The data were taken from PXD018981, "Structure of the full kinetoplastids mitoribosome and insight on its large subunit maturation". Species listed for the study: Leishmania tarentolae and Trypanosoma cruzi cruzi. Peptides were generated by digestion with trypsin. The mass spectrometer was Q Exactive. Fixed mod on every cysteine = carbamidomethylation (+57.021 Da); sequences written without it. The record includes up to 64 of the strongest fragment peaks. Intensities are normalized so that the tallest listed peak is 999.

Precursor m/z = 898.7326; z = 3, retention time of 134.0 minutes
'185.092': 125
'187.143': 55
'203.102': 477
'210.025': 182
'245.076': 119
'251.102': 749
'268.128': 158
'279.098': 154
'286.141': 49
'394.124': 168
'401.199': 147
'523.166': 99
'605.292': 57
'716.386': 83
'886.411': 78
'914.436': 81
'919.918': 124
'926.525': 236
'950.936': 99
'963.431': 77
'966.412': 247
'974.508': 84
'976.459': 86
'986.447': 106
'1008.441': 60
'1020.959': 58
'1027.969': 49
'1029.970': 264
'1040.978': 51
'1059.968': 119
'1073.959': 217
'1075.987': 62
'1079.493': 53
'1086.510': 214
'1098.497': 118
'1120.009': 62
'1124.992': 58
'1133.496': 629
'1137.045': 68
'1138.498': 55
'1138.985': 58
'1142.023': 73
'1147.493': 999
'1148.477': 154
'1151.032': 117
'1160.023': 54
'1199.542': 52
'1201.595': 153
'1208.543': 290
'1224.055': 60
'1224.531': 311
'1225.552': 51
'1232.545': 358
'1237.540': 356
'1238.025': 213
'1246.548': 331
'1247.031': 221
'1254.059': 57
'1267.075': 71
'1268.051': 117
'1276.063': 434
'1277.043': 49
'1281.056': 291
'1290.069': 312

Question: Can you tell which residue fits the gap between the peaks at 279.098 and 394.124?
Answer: The gap amounts to 115.026; the matching residue is aspartate (D) at residue mass 115.027.

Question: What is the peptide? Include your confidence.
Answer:
1. DYDELSAMWTERYRDGSAFPTSP - 99%

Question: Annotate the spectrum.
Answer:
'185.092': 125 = y2-18
'187.143': 55 = n/a
'203.102': 477 = y2
'210.025': 182 = n/a
'245.076': 119 = internal DE
'251.102': 749 = a2
'268.128': 158 = n/a
'279.098': 154 = b2
'286.141': 49 = y3-18
'394.124': 168 = b3
'401.199': 147 = y4
'523.166': 99 = b4
'605.292': 57 = n/a
'716.386': 83 = n/a
'886.411': 78 = n/a
'914.436': 81 = n/a
'919.918': 124 = n/a
'926.525': 236 = n/a
'950.936': 99 = y16^2+
'963.431': 77 = n/a
'966.412': 247 = b15^2+
'974.508': 84 = n/a
'976.459': 86 = n/a
'986.447': 106 = y17^2+
'1008.441': 60 = n/a
'1020.959': 58 = y18-18^2+
'1027.969': 49 = n/a
'1029.970': 264 = y18^2+
'1040.978': 51 = n/a
'1059.968': 119 = n/a
'1073.959': 217 = b18^2+
'1075.987': 62 = n/a
'1079.493': 53 = n/a
'1086.510': 214 = y19^2+
'1098.497': 118 = n/a
'1120.009': 62 = n/a
'1124.992': 58 = n/a
'1133.496': 629 = n/a
'1137.045': 68 = n/a
'1138.498': 55 = b19-18^2+
'1138.985': 58 = b19-17^2+
'1142.023': 73 = y20-18^2+
'1147.493': 999 = b19^2+
'1148.477': 154 = n/a
'1151.032': 117 = y20^2+
'1160.023': 54 = n/a
'1199.542': 52 = y21-18^2+
'1201.595': 153 = n/a
'1208.543': 290 = y21^2+
'1224.055': 60 = n/a
'1224.531': 311 = n/a
'1225.552': 51 = n/a
'1232.545': 358 = n/a
'1237.540': 356 = b21-18^2+
'1238.025': 213 = b21-17^2+
'1246.548': 331 = b21^2+
'1247.031': 221 = n/a
'1254.059': 57 = n/a
'1267.075': 71 = n/a
'1268.051': 117 = n/a
'1276.063': 434 = n/a
'1277.043': 49 = n/a
'1281.056': 291 = b22-18^2+
'1290.069': 312 = b22^2+

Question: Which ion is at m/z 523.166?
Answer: m/z 523.166 = b4; the first 4 residues (DYDE), charge 1+.